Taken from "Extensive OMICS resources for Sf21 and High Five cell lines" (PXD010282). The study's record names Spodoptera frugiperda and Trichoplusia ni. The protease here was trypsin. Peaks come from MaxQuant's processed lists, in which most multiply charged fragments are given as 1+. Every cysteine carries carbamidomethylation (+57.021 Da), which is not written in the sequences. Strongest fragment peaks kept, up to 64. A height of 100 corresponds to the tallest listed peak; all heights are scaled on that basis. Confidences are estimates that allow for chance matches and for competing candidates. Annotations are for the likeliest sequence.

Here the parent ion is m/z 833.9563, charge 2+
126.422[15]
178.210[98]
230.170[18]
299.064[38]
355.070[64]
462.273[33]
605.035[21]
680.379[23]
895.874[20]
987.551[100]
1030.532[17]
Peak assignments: 462.273: y4+, 987.551: y9+
Possible sequences:
1. (-17.03)-QELINVPLSDIPFAK | 60%
2. anything else | 40%
Neutral mass: 1665.898 Da